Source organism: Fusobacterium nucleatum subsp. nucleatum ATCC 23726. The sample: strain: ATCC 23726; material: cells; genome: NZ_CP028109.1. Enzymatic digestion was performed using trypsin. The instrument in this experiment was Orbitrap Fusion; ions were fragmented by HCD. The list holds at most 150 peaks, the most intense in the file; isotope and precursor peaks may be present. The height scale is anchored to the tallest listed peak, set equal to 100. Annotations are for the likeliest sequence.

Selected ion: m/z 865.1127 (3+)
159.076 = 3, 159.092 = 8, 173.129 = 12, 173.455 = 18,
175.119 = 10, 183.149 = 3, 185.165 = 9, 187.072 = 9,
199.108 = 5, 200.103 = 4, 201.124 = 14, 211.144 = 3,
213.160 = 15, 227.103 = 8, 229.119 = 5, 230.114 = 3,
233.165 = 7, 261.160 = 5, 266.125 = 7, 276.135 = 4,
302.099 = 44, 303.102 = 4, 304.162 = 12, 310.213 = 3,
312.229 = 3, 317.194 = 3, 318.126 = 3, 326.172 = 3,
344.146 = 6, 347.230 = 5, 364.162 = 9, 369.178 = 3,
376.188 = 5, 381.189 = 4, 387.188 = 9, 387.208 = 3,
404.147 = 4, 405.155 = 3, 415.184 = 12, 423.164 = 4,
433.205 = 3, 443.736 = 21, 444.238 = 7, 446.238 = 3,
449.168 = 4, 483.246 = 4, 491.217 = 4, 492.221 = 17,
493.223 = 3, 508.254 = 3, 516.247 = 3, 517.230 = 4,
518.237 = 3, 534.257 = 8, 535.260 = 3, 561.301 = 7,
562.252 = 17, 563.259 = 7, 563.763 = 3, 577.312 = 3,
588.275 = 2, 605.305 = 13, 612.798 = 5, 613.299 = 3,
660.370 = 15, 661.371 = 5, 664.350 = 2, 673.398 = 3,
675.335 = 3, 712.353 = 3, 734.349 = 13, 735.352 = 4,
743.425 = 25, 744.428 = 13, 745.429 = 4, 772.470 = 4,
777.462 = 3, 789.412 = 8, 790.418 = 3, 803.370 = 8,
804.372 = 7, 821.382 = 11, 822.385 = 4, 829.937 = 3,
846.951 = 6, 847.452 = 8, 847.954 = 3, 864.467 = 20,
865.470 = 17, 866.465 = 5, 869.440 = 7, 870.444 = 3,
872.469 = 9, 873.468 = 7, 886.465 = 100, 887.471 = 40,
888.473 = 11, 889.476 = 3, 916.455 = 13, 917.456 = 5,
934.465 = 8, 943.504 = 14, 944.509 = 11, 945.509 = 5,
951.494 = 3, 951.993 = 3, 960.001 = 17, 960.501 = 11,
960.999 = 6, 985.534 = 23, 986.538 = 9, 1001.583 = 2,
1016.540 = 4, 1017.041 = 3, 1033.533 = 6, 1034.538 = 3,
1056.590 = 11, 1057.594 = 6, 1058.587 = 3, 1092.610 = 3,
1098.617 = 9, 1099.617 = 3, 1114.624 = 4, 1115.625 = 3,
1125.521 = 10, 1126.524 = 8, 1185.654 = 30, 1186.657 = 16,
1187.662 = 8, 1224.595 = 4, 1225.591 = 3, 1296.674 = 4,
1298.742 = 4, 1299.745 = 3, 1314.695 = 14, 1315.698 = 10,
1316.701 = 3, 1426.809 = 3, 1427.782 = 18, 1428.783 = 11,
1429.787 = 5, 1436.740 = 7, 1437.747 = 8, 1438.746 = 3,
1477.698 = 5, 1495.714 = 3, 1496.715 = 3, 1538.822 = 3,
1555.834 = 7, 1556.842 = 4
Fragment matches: y1 175.119 | y2 304.162 | y3 433.205 | y4 561.301 | y5 660.370 | y6 789.412 | y7 886.465 | y7^2 443.736 | y8 985.534 | y9 1098.617 | y10 1185.654 | y11 1314.695 | y12 1427.782 | y13 1555.834 | y14^2 846.951 | y16^2 960.001 | y17^2 1016.540 | b2 187.072 | b3 302.099 | b4 415.184 | b5 562.252 | b6 675.335 | b13 1495.714 | y7-NH3 869.440 | y11-H2O 1296.674 | y13-NH3 1538.822 | y16-NH3^2 951.494 | b13-H2O 1477.698 | a2 159.076 | a4 387.188 | a5 534.257 | internal SI-CO 173.129 | internal IP-CO 183.149 | internal PE-CO 199.108 | internal SI 201.124 | internal IP 211.144 | internal PE 227.103 | internal DL 229.119 | internal LF-CO 233.165 | internal LF 261.160 | internal HQ 266.125 | internal IVP 310.213 | internal VPE 326.172 | internal DDL 344.146 | internal PEH 364.162 | internal DLF 376.188 | internal DDLF 491.217 | internal PEHQ 492.221 | internal EHQL 508.254 | internal PEHQL 605.305 | internal PEVKEE 712.353 | internal PEHQLE 734.349 | b3 13C 303.102 | y7^2 13C 444.238 | internal PEHQ 13C 493.223 | a5 13C 535.260 | b5 13C 563.259 | y5 13C 661.371 | internal PEHQLE 13C 735.352 | y6 13C 790.418 | y14^2 13C 847.452 | y14^2 13C2 847.954 | y7-NH3 13C 870.444 | y7 13C 887.471 | y7 13C2 888.473 | y7 13C3 889.476 | y16-NH3^2 13C 951.993 | y16^2 13C 960.501 | y16^2 13C2 960.999 | y8 13C 986.538 | y17^2 13C 1017.041 | y9 13C 1099.617 | y10 13C 1186.657 | y10 13C2 1187.662 | y11 13C 1315.698 | y11 13C2 1316.701 | y12 13C 1428.783 | y12 13C2 1429.787 | b13 13C 1496.715 | y13 13C 1556.842
Proposed sequence: ADDLFIPEHQLESIVPEVKEER
P(correct): 0.50
Could also be: ADDLFLPEHQLESIVPEVKEER, 0.50
These differ only by I and L, which have the same mass.
Precursor neutral mass: 2592.316 Da
Another precursor seems to contribute: VIVPRPDISDSAADVLAEPIVVC[Carbamidomethyl]R, charge 3, m/z 864.47; its peaks: b2 213.160 | b3 312.229 | y6 743.425 | b7 777.462 | y7 872.469 | y8 943.504 | y9 1056.590 | b10 1092.610 | b14 1436.740